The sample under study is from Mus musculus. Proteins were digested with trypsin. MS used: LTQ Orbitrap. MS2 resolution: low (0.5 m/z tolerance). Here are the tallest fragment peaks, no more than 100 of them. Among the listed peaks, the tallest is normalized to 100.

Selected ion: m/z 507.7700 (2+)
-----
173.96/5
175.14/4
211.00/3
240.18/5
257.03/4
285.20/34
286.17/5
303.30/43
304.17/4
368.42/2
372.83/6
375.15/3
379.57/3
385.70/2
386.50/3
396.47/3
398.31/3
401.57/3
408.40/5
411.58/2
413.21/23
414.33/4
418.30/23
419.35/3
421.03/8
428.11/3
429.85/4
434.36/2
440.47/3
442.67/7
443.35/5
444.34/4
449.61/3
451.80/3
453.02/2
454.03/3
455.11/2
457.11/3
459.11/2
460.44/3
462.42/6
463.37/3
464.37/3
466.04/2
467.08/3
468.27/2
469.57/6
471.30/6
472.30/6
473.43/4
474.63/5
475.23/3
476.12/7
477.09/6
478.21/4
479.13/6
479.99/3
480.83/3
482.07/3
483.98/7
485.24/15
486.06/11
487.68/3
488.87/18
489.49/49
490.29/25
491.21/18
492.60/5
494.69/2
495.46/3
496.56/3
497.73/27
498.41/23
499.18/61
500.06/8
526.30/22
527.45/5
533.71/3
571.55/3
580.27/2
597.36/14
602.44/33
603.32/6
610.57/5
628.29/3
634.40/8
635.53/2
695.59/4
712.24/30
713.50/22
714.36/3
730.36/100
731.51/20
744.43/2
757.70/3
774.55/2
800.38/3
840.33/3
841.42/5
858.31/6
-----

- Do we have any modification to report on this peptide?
  Yes, as follows: carbamidomethylation on the N-terminus.

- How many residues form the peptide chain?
  It has 8 residues.

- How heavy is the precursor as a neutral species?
  Result 1013.525 Da; calc: (m/z − 1.00728) × 2.

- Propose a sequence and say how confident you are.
  [Carbamidomethyl]-VQQLADQR
P(correct): 90%

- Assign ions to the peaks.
  m/z 285.20: b2
m/z 303.30: y2
m/z 413.21: b3
m/z 414.33: b3 M+1
m/z 418.30: y3
m/z 419.35: y3 M+1
m/z 471.30: y4-H2O
m/z 489.49: y4
m/z 499.18: p-H2O 2+
m/z 526.30: b4
m/z 527.45: b4 M+1
m/z 597.36: b5
m/z 602.44: y5
m/z 603.32: y5 M+1
m/z 712.24: b6
m/z 713.50: y6-NH3
m/z 714.36: y6-NH3 M+1
m/z 730.36: y6
m/z 731.51: y6 M+1

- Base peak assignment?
  mz=730.36; ion=y6; description=the last 6 residues (QLADQR), charge 1+